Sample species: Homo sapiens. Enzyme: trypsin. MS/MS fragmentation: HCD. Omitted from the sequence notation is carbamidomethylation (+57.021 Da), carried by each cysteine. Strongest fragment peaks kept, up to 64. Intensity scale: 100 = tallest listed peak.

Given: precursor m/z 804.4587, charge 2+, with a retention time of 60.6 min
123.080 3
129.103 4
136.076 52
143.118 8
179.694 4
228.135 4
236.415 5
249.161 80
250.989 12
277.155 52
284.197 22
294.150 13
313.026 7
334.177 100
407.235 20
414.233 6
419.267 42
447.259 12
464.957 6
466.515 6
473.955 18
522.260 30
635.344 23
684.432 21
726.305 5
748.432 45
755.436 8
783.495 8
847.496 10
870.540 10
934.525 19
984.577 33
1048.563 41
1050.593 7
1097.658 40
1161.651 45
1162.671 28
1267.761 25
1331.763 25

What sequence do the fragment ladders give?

Precursor: m/z 804.4587; charge: 2+; neutral mass: 1606.903 Da.

y series read C-terminus first; origin at water plus a proton (19.018):
y2 294.150: +275.132 = a gap (could be F + Q, or K + M(+15.99), in either order)
y3 407.235: +113.085 = L/I
y4 522.260: +115.025 = D
y5 635.344: +113.084 = L/I
y6 748.432: +113.088 = L/I
y7 847.496: +99.064 = V
y8 934.525: +87.029 = S
y9 1048.563: +114.038 = N
y10 1161.651: +113.088 = L/I
y12 1331.763: +170.112 = a gap (could be A + V, or G + L/I, in either order)
Step from the final y ion to the whole peptide (MH+): 276.15 = a gap (could be L/I + Y, in either order)

b series (read from the N-terminus; start 1.007, a proton):
b2 277.155: +276.148 = a gap (could be L/I + Y, in either order)
b3 334.177: +57.022 = G
b4 447.259: +113.082 = L/I

That gives [gap 276.148]GLLNSVLLDL[gap 275.132]; these steps do not settle the rest. I and L are not distinguished.

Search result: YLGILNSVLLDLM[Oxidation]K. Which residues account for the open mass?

276.148 Da is YL, whose residues add up to 276.147.
275.132 Da is M[Oxidation]K, whose residues add up to 275.130.
Whole peptide: calculated 1606.900 Da, measured 1606.903.

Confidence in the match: 0.99
Fragment annotation: 129.103: y1-H2O, 136.076: Y immonium, 228.135: internal LN, 249.161: a2, 277.155: b2, 284.197: internal LGI, 294.150: y2, 334.177: b3, 407.235: y3, 414.233: internal LNSV, 419.267: a4, 447.259: b4, 522.260: y4, 635.344: y5, 684.432: y6-CH4SO, 748.432: y6, 783.495: y7-CH4SO, 847.496: y7, 934.525: y8, 984.577: y9-CH4SO, 1048.563: y9, 1097.658: y10-CH4SO, 1161.651: y10, 1267.761: y12-CH4SO, 1331.763: y12